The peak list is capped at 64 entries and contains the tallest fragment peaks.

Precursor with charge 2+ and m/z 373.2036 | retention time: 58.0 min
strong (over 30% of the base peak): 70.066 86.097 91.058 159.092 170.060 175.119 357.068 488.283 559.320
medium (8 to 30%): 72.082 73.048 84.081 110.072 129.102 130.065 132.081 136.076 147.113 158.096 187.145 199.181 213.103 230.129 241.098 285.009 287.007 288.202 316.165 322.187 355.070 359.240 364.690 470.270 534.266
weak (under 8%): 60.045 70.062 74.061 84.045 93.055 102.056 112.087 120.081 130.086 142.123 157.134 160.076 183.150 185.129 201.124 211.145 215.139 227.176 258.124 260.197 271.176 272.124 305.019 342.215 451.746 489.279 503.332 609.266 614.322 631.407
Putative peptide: WAVGQGK [good]
Formula: C34H52N10O9 | Calculated monoisotopic mass: 744.3919 Da | Share of listed intensity explained: 29% | Bond coverage: 3 of 6 | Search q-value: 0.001
Fragment assignments: y1 +K at 147.11 | y5 at 488.28 | y6 +A at 559.32 | b2 +WA at 258.12 | y1-18 at 129.10 | y1-17 at 130.09 | a2 at 230.13 | precursor-17(2+) at 364.69 | imm(V) at 72.08 | imm(Q-17) at 84.05 | imm(K-17) at 84.08 | imm(W) at 159.09

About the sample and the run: The sample was sourced from Arabidopsis thaliana. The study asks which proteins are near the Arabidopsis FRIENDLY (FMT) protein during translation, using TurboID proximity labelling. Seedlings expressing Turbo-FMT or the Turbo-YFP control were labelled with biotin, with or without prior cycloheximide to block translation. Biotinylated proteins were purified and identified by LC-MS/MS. The sample: material: seedlings; time: 8 days growth, 6 h biotin labelling; medium: liquid medium; extract: streptavidin-purified biotinylated proteins, on-bead trypsin digest. For digestion, trypsin was used. Note that the instrument was Q Exactive Plus.